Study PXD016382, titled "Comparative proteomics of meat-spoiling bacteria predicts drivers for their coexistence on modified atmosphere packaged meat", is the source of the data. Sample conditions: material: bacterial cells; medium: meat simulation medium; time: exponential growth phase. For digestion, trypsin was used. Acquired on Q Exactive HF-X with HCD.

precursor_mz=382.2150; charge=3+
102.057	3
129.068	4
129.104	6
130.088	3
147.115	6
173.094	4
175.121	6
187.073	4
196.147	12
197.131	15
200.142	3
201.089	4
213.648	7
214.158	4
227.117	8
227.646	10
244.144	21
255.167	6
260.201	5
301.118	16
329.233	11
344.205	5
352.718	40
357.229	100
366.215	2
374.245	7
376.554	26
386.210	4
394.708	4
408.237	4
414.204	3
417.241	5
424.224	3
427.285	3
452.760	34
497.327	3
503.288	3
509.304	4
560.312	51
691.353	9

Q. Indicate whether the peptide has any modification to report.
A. None.

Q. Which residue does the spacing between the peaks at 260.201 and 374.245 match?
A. Peak-to-peak difference 114.044; matches asparagine (N), residue mass 114.043.

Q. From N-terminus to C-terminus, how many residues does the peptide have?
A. 10 amino acid residues.

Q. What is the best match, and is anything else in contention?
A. SRIPMGENLK (prob. 0.99)

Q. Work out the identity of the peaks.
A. 102.057 [immonium E]; 129.104 [y1-18]; 130.088 [y1-17]; 147.115 [y1]; 187.073 [int(GE)]; 227.117 [b2-17]; 227.646 [b4^2]; 244.144 [b2]; 260.201 [y2]; 301.118 [int(GEN)]; 329.233 [a3]; 357.229 [b3]; 374.245 [y3]; 394.708 [y7^2]; 414.204 [int(GENL)]; 503.288 [y4]; 560.312 [y5]; 691.353 [y6]

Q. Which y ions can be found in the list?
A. y1, y2, y3, y4, y5, y6 and y7.

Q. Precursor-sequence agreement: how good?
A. Theoretical m/z 382.2096; mass error +14.1 ppm.

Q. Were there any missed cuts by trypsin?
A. Yes, 1: after R2.

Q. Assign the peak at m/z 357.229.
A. The m/z 357.229 peak is b3, meaning the first 3 residues (SRI), charge 1+.